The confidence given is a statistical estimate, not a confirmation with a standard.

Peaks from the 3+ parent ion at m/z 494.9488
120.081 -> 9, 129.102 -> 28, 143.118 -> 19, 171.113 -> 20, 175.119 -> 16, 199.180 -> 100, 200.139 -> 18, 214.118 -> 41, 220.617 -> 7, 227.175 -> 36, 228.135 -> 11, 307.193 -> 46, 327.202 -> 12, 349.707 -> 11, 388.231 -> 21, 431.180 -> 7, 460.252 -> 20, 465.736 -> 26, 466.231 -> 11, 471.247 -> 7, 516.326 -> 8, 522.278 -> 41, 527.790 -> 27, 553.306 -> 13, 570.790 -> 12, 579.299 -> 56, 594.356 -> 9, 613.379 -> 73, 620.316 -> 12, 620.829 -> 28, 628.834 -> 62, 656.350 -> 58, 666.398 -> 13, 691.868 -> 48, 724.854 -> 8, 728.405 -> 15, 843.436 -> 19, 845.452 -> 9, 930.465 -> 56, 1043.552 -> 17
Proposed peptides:
1. LIVNLSDDPKGGVR (prob. 0.99)
Precursor error: +2.9 ppm
Share of listed intensity explained: 67%
Bonds covered: 10 of 13
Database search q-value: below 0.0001
Observed mass: 1481.825 Da
Residues whose order the peaks leave open: G11-V13
Peak annotations:
175.12 → y1 +R
388.23 → y4 +GGV
516.33 → y5 +K
613.38 → y6 +P
307.19 → y6^2+
728.41 → y7 +D
843.44 → y8 +D
930.47 → y9 +S
465.74 → y9^2+
1043.55 → y10 +L
522.28 → y10^2+
579.30 → y11^2+ +N
628.83 → y12^2+ +V
227.18 → b2 +LI
570.79 → y11-17^2+
620.32 → y12-17^2+
199.18 → a2
200.14 → int. NL-28
214.12 → int. VN
228.14 → int. NL
327.20 → int. IVN
431.18 → int. LSDD

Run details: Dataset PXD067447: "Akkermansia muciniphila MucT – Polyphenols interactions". The analysed material came from Akkermansia muciniphila ATCC BAA-835. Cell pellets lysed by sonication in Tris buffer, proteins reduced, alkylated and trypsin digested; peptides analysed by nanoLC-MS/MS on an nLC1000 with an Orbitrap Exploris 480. Experimental condition: strain: MucT (ATCC BAA-835); material: cells; medium: basal medium; treatment: vehicle control; time: 21 h. Peptides were produced with trypsin as the protease. Tandem mass spectra were obtained on Orbitrap Exploris 480 by means of HCD fragmentation.